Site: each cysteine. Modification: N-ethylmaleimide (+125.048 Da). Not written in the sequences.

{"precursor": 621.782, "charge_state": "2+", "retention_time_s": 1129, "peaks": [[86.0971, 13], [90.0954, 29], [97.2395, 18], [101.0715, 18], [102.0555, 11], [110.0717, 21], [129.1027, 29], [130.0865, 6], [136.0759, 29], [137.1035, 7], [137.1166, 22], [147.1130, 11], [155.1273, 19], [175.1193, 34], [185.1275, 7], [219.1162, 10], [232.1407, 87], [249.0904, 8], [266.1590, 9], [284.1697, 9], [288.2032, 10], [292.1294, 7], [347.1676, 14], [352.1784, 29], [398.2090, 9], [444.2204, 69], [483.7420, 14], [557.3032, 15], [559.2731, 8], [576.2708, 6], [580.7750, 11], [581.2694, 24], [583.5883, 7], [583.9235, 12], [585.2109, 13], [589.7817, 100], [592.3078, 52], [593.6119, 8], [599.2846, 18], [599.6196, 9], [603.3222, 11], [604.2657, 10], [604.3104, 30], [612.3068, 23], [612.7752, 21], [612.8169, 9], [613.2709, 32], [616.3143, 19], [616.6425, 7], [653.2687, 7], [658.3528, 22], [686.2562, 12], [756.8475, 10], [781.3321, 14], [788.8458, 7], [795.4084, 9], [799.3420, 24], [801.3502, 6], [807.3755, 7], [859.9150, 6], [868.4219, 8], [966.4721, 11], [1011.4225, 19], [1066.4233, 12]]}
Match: M[Oxidation]EGNHTLPN[Deamidated]GR (confidence 99%)
Modifications: oxidation on M1 and deamidation on N9
Molecular formula: C49H79N17O19S
Cleavages seen: 8 of 10
Observed mass: 1241.549 Da
Fragment ions:
175.1193: y1
232.1407: y2
347.1676: y3
444.2204: y4
557.3032: y5
658.3528: y6
795.4084: y7
398.2090: y7++
966.4721: y9
483.7420: y9++
585.2109: b5
686.2562: b6
799.3420: b7
1011.4225: b9
781.3321: b7-H2O
249.0904: a2
589.7817: parent-CH4SO++
612.7752: parent-H2O++
613.2709: parent-NH3++
86.0971: L/I immonium
102.0555: E immonium
110.0717: H immonium

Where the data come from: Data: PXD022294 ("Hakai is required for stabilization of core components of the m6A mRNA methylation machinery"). Sample from Drosophila melanogaster. Experimental condition: strain: S2R+; material: cells; silac mix: Hakai knockdown (heavy) vs lacZ control knockdown (light), forward. Cleaved with trypsin. Fragmentation by HCD; spectra measured on Q Exactive Plus.